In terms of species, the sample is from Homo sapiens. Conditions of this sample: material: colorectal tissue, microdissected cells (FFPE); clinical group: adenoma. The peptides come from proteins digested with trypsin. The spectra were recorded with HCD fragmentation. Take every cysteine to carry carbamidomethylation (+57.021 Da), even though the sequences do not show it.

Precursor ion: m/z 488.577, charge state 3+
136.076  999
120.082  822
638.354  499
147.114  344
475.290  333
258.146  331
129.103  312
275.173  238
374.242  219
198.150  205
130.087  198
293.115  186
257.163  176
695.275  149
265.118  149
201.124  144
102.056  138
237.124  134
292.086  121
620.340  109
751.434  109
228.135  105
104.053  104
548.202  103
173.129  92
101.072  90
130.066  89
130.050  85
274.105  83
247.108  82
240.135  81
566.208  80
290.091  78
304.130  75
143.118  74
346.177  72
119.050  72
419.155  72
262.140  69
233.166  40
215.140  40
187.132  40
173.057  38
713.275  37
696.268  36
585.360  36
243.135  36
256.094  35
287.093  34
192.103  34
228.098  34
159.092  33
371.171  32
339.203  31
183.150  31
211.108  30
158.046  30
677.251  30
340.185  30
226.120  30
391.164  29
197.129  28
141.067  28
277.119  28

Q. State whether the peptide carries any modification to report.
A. Yes, the peptide is modified: deamidation on N1.

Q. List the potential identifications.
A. N(+0.98)GTYEFLYTVQK (prob. 99%)

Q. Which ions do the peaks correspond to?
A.
immonium Y: 136.076
immonium F: 120.082
y5: 638.354
y1: 147.114
y4: 475.290
y2-NH3: 258.146
y1-H2O: 129.103
y2: 275.173
y3: 374.242
y1-NH3: 130.087
int. YE: 293.115
y2-H2O: 257.163
b6-H2O: 695.275
int. TY: 265.118
int. TV: 201.124
immonium E: 102.056
int. TY-CO: 237.124
y5-H2O: 620.340
y6: 751.434
int. VQ: 228.135
b5-H2O: 548.202
int. TV-CO: 173.129
immonium Q: 101.072
b3: 274.105
int. TY-H2O: 247.108
b5: 566.208
b4-H2O: 419.155
b2: 173.057
b6: 713.275
b3-H2O: 256.094
int. EF: 277.119

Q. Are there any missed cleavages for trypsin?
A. No, none.

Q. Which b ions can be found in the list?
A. b2, b3, b5 and b6.